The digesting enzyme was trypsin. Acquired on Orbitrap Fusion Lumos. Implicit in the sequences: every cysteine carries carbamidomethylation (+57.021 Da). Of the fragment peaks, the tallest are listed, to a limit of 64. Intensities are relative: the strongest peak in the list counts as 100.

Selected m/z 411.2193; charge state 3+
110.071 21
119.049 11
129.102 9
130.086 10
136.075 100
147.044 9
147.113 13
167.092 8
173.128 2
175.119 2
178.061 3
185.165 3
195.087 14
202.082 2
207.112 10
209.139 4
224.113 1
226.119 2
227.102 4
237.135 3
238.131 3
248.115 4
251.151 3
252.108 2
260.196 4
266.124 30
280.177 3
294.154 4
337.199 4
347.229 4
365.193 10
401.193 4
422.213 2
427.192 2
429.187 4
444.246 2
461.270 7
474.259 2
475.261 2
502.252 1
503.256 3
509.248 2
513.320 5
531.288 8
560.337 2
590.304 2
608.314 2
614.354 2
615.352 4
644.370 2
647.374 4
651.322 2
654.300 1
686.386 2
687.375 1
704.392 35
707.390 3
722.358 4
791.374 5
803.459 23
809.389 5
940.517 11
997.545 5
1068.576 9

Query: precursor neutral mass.
1230.636 Da, calculated as (m/z − 1.00728) × 3.

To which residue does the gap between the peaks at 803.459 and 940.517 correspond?
The match is histidine (H): gap 137.058, residue mass 137.059.

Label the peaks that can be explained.
y1 +K	147.11
y2 +I	260.20
y3 +S	347.23
y4 +N	461.27
y5 +V	560.34
y6 +S	647.37
y7 +G	704.39
y8 +V	803.46
y9 +H	940.52
y10 +G	997.55
y11 +A	1068.58
b4	429.19
y1-H2O	129.10
y1-NH3	130.09
y4-NH3	444.25
y7-H2O	686.39
b7-H2O	654.30
a2	207.11
a4	401.19
internal-GH-CO	167.09
internal-GH	195.09
internal-NS	202.08
internal-HV-CO	209.14
internal-HV	237.14
internal-AGH	266.12
internal-GHV	294.15
internal-AGHV	365.19
immonium H	110.07
immonium Y	136.08

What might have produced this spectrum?
YAGHVGSVNSIK
ID confidence: secure, 99%

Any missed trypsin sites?
None.

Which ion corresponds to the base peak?
m/z: 136.075 | Ion: immonium Y | Description: the immonium ion of tyrosine